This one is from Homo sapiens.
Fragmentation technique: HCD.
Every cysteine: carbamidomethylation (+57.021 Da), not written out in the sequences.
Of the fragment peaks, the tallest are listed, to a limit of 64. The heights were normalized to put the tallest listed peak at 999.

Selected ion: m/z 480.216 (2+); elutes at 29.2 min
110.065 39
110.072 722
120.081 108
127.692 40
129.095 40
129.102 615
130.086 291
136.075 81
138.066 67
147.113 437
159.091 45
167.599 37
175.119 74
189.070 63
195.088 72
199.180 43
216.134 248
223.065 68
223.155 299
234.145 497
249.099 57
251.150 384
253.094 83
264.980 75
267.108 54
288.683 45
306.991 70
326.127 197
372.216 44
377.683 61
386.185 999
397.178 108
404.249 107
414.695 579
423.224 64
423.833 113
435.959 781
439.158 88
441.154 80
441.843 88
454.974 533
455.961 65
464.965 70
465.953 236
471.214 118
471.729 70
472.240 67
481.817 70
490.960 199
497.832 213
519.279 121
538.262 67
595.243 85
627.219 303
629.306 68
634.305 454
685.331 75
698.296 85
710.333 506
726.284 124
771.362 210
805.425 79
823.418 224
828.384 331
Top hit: MGHDDAVSK
Assignment confidence: 0.99
Bonds covered: 8 of 8; Source protein: Protein FAN (NSMAF, Q92636); Location: 711-719; Stretches of unproven order: none
Fragment annotation: 110.072 [imm(H)] | 129.102 [y1-H2O+] | 130.086 [y1-NH3+] | 147.113 [y1+] | 189.070 [b2+] | 195.088 [int GH] | 216.134 [y2-H2O+] | 234.145 [y2+] | 253.094 [int HD] | 326.127 [b3+] | 386.185 [y7++] | 404.249 [y4+] | 414.695 [y8++] | 439.158 [int HDDA] | 441.154 [b4+] | 471.214 [precursor-H2O++] | 519.279 [y5+] | 627.219 [b6+] | 634.305 [y6+] | 698.296 [a7+] | 726.284 [b7+] | 771.362 [y7+] | 828.384 [y8+]